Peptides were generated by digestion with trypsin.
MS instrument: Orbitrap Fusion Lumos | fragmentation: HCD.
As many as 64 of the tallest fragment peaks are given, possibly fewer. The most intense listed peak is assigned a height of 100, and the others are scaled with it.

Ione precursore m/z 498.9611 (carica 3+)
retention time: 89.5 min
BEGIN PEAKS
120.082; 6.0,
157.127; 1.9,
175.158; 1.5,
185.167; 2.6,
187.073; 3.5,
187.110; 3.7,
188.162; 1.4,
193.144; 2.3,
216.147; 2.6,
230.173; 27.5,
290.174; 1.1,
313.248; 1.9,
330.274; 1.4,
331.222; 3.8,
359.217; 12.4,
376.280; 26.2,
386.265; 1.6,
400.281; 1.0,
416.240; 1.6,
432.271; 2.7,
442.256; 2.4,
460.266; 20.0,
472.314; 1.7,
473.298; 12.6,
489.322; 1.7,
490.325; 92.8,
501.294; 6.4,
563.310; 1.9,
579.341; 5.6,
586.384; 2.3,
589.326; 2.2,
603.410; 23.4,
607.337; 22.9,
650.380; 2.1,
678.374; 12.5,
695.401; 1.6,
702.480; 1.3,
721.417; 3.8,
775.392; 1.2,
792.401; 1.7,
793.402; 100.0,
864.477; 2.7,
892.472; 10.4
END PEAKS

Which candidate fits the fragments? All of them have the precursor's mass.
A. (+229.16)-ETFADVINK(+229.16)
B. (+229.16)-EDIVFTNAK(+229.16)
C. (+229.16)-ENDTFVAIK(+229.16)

A.

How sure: high, 99%
Fragment annotation:
y1: 376.280
y2: 490.325
y3: 603.410
y4: 702.480
b1: 359.217
b2: 460.266
b3: 607.337
b4: 678.374
b5: 793.402
b6: 892.472
y2-H2O: 472.314
y2-NH3: 473.298
y3-NH3: 586.384
b2-H2O: 442.256
b3-H2O: 589.326
b5-H2O: 775.392
a1: 331.222
a2: 432.271
a3: 579.341
a4: 650.380
a6: 864.477
int. AD: 187.073
imm. F: 120.082
whole tag: 230.173